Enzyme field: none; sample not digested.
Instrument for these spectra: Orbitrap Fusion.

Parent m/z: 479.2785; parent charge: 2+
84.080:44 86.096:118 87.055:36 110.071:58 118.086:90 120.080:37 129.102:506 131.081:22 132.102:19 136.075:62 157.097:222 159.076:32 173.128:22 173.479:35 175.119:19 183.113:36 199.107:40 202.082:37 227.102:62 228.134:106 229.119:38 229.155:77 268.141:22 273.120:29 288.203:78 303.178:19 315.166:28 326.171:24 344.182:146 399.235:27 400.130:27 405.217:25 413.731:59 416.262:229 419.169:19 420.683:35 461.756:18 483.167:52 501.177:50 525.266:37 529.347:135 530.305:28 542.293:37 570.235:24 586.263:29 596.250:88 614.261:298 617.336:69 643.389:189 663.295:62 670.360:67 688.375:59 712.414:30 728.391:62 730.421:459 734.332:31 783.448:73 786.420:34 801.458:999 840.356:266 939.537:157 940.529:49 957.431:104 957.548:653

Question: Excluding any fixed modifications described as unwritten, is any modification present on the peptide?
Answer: No modifications to list.

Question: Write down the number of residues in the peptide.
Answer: The peptide has 9 residues.

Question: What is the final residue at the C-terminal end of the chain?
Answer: Leucine or isoleucine (L/I).

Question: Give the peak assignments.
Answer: 132.102: y1; 288.203: y2; 416.262: y3; 529.347: y4; 643.389: y5; 730.421: y6; 801.458: y7; 157.097: b2; 228.134: b3; 315.166: b4; 542.293: b6; 413.731: b8++; 399.235: y3-NH3; 712.414: y6-H2O; 783.448: y7-H2O; 525.266: b6-NH3; 405.217: b8-NH3++; 129.102: a2; 957.548: prec; 131.081: int(AS-CO); 159.076: int(AS); 202.082: int(SN); 273.120: int(ASN); 86.096: immonium L/I; 87.055: immonium N

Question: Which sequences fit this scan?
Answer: GVASNIQRL
Confidence: 0.99

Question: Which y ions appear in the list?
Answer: y1, y2, y3, y4, y5, y6 and y7.

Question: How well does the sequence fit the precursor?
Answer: Error +2.2 ppm vs. calculated m/z 479.2774.